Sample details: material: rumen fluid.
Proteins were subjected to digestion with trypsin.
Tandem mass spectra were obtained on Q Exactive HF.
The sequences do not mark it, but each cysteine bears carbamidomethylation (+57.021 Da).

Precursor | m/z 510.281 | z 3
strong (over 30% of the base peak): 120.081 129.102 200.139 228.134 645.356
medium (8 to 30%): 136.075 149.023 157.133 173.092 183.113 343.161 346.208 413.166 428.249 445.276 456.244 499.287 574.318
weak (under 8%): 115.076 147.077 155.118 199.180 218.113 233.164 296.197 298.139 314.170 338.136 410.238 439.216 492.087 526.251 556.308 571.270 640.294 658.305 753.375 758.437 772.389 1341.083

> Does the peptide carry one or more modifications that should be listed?
No, there is none to report.

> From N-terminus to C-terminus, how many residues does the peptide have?
Peptide length = 14 residues.

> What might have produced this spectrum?
NLDLDSIIAEVKAQ
Reliability: very high, 99%

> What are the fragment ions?
  147.077 y1
  200.139 a2
  218.113 y2
  228.134 b2
  314.170 internal-IAE
  343.161 b3
  346.208 y3
  428.249 y4-NH3
  439.216 b4-NH3
  445.276 y4
  456.244 b4
  556.308 y5-H2O
  571.270 b5
  574.318 y5
  640.294 b6-H2O
  645.356 y6
  658.305 b6
  753.375 b7-H2O
  758.437 y7

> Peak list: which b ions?
b2, b3, b4, b5 and b6.

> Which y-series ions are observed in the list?
y1, y2, y3, y4, y5, y6 and y7.